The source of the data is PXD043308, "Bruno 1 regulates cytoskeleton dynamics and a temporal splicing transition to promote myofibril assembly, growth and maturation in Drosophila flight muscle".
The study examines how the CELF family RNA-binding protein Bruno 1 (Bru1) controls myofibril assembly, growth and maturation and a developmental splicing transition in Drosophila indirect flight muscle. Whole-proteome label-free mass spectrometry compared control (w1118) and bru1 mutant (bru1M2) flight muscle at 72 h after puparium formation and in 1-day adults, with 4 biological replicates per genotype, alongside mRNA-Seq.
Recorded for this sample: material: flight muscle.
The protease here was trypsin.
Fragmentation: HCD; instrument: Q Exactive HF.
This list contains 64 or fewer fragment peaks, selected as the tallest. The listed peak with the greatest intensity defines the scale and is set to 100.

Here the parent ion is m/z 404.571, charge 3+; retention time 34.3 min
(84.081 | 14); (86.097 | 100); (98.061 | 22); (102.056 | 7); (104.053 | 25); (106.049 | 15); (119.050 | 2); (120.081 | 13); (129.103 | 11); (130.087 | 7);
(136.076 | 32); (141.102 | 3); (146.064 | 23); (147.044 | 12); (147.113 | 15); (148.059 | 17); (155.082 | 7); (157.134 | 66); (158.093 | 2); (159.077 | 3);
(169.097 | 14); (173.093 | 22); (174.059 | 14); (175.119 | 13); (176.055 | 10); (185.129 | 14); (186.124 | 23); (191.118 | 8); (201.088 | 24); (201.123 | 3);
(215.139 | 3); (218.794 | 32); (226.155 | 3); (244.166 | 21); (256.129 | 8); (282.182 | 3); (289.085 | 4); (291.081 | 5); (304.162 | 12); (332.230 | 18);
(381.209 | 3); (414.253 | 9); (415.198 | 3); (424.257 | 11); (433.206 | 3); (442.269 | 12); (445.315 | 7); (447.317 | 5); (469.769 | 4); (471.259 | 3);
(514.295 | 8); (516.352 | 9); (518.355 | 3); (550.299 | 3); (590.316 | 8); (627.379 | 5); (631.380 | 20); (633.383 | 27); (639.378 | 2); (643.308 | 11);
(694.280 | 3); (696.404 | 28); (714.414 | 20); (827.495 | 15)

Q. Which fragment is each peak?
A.
imm(L/I): 86.097
a2: 157.134
y6-H2O: 696.404
y2: 244.166
y6: 714.414
y1: 147.113
y7: 827.495
imm(K-NH3): 84.081
b2: 185.129
y4: 442.269
y4-H2O: 424.257
y1-H2O: 129.103
y7++: 414.253
y9++: 514.295
imm(E): 102.056
y1-NH3: 130.087
y5: 627.379
y8-H2O++: 469.769
y2-H2O: 226.155
int(SK[+57.0215]PT): 471.259

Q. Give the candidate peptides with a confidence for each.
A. ALAELSK[+57.0215]PTPK
Match confidence: probable, 90%
Could also be: n/a